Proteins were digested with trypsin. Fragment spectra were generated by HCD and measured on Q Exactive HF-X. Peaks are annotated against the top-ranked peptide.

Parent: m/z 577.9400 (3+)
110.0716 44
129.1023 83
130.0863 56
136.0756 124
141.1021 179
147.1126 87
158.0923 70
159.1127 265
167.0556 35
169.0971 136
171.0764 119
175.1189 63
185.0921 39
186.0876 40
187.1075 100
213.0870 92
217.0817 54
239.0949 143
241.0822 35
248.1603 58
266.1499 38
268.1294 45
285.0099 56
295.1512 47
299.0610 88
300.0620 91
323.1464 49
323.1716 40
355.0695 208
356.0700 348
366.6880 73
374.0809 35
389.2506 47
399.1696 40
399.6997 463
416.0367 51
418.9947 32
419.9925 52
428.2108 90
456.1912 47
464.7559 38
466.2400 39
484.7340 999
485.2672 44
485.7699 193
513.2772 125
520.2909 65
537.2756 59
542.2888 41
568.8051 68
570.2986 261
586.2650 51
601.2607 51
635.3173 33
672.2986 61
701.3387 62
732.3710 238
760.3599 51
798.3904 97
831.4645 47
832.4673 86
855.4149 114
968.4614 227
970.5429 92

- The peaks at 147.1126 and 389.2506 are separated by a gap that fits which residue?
  A residue mass of 242.1379, that of lysine (K) with a diglycine remnant of ubiquitin, matches the observed gap of 242.1380.

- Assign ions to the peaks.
  147.1126 (y1 +K), 389.2506 (y2 +K(gg)), 520.2909 (y3 +M), 635.3173 (y4 +D), 732.3710 (y5 +P), 366.6880 (y5++), 169.0971 (b2 +AP), 266.1499 (b3 +P), 672.2986 (b7), 129.1023 (y1-H2O), 130.0863 (y1-NH3), 141.1021 (a2), 136.0756 (Imm-Y)

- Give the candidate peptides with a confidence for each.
  APPAYGDAQEPDMK(gg)K (very strong, 99%)